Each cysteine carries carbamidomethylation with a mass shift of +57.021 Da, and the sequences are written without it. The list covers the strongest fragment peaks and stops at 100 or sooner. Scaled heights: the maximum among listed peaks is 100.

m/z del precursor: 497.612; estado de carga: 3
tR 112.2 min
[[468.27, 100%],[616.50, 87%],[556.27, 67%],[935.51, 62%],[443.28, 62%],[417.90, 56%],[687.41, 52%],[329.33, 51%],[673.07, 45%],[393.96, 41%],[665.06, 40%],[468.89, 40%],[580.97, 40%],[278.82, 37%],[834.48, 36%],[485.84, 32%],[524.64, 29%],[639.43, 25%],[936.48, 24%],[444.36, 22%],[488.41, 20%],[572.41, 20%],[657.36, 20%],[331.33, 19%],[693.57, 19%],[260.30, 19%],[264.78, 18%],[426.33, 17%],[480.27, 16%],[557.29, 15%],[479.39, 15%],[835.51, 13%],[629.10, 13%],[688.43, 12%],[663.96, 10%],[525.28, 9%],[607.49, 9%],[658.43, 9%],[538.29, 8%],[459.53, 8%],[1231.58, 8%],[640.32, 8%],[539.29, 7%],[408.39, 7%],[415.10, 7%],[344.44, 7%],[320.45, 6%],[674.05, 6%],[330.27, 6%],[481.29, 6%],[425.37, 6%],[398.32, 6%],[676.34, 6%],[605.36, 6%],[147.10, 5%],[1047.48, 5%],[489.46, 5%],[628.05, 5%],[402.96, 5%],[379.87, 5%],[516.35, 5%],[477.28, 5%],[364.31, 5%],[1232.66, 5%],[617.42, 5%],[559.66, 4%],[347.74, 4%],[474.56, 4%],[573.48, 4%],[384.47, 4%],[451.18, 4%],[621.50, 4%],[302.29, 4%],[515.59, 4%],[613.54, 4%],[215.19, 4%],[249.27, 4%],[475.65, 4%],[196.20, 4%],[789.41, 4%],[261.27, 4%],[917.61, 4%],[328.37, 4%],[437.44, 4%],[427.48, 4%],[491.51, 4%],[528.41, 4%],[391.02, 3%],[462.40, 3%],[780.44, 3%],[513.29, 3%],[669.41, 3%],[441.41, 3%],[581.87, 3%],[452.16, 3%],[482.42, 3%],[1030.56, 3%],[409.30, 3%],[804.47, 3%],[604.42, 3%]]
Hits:
1. SGGQIITFDQLALK, high, 99%
PTMs: none
Matched intensity: 72%
Bond coverage: 9 of 13
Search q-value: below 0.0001
Order taken from the database: S1-I5
Fragment ions:
ion	m/z
y1	147.10
y2	260.30
b6²⁺	278.82
b7²⁺	329.33
y3	331.33
b8-H2O²⁺	393.96
y7²⁺	417.90
y4-H2O	426.33
y4-H2O isotope	427.48
b5	443.28
y4	444.36
y8²⁺	468.27
y9²⁺	525.28
b6-H2O	538.29
b6	556.27
b6 isotope	557.29
y5	572.41
y5 isotope	573.48
b11²⁺	580.97
b12-H2O²⁺	607.49
b12²⁺	616.50
b7-H2O	639.43
b7	657.36
b7 isotope	658.43
b13-H2O²⁺	663.96
y12-H2O²⁺	665.06
y6-H2O	669.41
b13²⁺	673.07
y6	687.41
y6 isotope	688.43
y13-H2O²⁺	693.57
b8	804.47
y7	834.48
y7 isotope	835.51
y8	935.51
y8 isotope	936.48
b10	1047.48
b12	1231.58
b12 isotope	1232.66

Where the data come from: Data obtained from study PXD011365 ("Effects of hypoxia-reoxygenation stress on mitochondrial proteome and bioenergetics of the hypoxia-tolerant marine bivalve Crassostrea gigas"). Organism of origin: Magallana gigas. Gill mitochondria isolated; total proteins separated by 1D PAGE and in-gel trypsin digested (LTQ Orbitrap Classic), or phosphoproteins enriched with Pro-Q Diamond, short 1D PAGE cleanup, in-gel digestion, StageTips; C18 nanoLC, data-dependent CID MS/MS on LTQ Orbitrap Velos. The sample: material: gill mitochondria; extract: phosphoprotein-enriched mitochondrial proteins. The enzyme used for digestion was trypsin. MS2 fragmentation method: CID. Fragments were measured at unit resolution, so match them within 0.5 m/z.